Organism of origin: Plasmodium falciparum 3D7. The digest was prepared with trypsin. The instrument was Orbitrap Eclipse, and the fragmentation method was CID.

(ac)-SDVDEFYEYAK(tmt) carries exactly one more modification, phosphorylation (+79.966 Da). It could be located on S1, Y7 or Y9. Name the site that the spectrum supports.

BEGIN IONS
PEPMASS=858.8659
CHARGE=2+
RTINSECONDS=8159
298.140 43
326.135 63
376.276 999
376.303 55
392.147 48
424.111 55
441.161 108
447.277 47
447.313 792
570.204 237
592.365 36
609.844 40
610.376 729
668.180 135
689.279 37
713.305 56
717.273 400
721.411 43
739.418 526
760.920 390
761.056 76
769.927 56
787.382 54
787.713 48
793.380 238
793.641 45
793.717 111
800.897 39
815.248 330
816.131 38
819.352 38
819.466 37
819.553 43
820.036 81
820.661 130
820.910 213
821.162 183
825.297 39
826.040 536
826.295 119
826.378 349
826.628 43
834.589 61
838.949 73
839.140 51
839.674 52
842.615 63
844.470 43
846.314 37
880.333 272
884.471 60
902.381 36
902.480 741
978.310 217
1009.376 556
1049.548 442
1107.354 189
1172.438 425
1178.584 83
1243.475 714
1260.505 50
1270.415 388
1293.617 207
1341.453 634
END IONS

The observation of b6 at 815.248, y5 at 902.480 and y6 at 1049.548 is consistent with S1 and inconsistent with Y7. Supporting ion data: y3 at 610.376, y4 at 739.418 and y5 at 902.480. Fit: S1, not Y9. The modification resides on S1; written in full, (ac)-S(ph)DVDEFYEYAK(tmt).

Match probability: 99%
Peaks accounted for: b3-H3PO4 326.135, y1 376.276, internal DEF 392.147, b3 424.111, b4-H3PO4 441.161, y2 447.313, b5-H3PO4 570.204, y3-H2O 592.365, y3 610.376, b5 668.180, b6-H3PO4 717.273, y4-H2O 721.411, y4 739.418, b6 815.248, b7-H3PO4 880.333, y5-H2O 884.471, y5 902.480, b7 978.310, b8-H3PO4 1009.376, y6 1049.548, b8 1107.354, b9-H3PO4 1172.438, y7 1178.584, b10-H3PO4 1243.475, b9 1270.415, y8 1293.617, b10 1341.453